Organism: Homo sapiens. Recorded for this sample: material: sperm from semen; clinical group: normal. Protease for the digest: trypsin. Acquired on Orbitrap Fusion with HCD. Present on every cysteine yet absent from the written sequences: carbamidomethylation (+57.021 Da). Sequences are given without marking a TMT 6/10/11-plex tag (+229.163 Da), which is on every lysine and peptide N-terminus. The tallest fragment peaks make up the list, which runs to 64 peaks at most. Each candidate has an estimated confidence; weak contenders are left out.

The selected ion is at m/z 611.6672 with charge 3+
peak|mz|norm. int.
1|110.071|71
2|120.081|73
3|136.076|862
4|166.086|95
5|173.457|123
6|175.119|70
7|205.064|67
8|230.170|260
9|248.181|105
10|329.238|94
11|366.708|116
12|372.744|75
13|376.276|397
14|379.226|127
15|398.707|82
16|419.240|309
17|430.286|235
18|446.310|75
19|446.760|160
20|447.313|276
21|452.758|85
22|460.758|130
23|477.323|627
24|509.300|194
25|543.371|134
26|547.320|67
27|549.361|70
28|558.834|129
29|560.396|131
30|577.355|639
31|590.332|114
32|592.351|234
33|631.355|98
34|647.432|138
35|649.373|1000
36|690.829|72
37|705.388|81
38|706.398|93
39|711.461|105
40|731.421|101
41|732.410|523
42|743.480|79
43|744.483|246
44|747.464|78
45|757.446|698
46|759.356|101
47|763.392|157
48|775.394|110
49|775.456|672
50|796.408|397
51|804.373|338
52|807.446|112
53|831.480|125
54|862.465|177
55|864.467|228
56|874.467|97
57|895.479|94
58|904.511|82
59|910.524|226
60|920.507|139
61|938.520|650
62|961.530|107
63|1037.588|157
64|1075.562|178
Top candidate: VTFPTYVM[Oxidation]GDTK
Conf.: 99%
Modifications: oxidation on M8 | Monoisotopic mass: 1831.9796 Da | Matched intensity: 63% | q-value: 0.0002 | Organism: Homo sapiens
Peak labels: {"120.081": "Imm-F", "136.076": "Imm-Y", "205.064": "int M[Oxidation]G", "230.170": "tag ion", "329.238": "b1", "366.708": "y5-CH4SO^2", "376.276": "y1", "398.707": "y5^2", "430.286": "b2", "477.323": "y2", "549.361": "a3", "577.355": "b3", "590.332": "precursor-CH4SO^3", "592.351": "y3", "649.373": "y4", "732.410": "y5-CH4SO", "747.464": "a5", "757.446": "b5-H2O", "775.456": "b5", "796.408": "y5", "831.480": "y6-CH4SO", "895.479": "y6", "910.524": "a6", "920.507": "b6-H2O", "938.520": "b6", "1037.588": "b7"}